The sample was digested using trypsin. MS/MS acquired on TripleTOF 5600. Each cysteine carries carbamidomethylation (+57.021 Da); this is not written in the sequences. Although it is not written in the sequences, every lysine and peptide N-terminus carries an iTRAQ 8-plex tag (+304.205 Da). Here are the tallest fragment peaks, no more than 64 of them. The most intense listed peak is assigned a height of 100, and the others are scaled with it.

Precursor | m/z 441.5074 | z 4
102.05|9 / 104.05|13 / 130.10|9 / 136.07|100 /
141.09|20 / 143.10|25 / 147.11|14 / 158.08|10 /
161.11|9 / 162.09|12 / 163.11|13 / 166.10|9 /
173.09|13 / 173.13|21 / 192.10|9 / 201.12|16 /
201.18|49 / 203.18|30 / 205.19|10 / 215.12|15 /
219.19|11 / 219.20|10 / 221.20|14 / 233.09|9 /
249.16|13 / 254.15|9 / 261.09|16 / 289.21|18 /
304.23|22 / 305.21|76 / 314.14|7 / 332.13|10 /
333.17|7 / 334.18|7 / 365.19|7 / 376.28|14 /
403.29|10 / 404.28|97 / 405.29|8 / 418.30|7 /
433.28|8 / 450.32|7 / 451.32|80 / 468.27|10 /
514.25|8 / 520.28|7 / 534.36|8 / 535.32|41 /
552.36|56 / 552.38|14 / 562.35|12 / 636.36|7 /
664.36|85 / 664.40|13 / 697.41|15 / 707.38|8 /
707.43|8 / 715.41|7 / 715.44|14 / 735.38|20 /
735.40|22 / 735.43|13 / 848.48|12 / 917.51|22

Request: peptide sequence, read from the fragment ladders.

The precursor ion (m/z 441.5074, charge 4+) has a neutral mass of 1762.000 Da.

The y series is read from the C-terminus and starts from water plus a proton (19.018):
y1 451.32: +432.30 = K(+304.21)
y2 552.36: +101.04 = T
y3 715.44: +163.08 = Y
Mass difference, last y ion to MH+: 1047.57 = an unassigned stretch

b ladder as read from the N-terminus, with a proton (1.007) as the base:
b1 404.28: +403.27 = V with the terminal +304.21
b2 535.32: +131.04 = M
b3 664.36: +129.04 = E
b4 735.40: +71.04 = A
b5 848.48: +113.08 = L/I

The complement of y 715.44 lies 200.10 from b 848.48: a mass that would fit A + E

Combined: VMEAL<200.10>YTK. These steps give only the mass of each gap. I and L are not distinguished.

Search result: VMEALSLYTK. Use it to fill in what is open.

SL weighs 200.116, for the gap of 200.10.
Calculated mass 1762.016 Da; observed 1762.000 Da.

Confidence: firm
Annotated peaks: 136.07 is immonium Y, 404.28 is b1, 664.36 is b3, 451.32 is y1, 552.36 is y2, 535.32 is b2, 735.40 is b4, 917.51 is b6-H2O, 697.41 is y3-H2O, 376.28 is a1, 715.44 is y3, 848.48 is b5, 332.13 is internal MEA, 102.05 is immonium E, 534.36 is y2-H2O, 636.36 is a3